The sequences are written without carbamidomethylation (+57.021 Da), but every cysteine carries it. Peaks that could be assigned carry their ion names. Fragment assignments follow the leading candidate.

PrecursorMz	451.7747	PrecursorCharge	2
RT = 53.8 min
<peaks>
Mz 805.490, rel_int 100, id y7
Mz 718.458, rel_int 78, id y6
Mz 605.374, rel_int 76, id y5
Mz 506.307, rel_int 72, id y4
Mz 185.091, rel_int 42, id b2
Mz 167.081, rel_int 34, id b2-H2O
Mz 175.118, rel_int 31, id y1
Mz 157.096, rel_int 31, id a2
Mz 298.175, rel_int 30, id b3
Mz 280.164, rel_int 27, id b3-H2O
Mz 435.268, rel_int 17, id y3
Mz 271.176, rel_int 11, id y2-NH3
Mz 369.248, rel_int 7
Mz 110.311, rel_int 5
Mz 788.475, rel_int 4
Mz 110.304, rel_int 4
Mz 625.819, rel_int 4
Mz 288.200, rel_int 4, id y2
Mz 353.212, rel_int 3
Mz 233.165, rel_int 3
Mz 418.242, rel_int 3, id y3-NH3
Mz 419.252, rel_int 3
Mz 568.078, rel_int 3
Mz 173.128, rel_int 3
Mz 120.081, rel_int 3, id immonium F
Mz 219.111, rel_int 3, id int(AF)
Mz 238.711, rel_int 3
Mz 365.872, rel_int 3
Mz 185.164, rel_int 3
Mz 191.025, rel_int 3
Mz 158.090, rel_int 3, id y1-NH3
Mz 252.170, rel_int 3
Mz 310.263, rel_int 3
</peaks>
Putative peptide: PSLVAFLR, probability 99%
Formula: C43H71N11O10
Monoisotopic mass: 901.5385 Da
Bonds covered: 7 of 7
From protein: RNA polymerase II-associated protein 1 (RPAP1, Q9BWH6)
Protein positions: 256-263
Taxon: Homo sapiens
Precursor neutral mass: 901.535 Da
Order taken from the database: none

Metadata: Source organism: Homo sapiens. The data were collected using HCD fragmentation.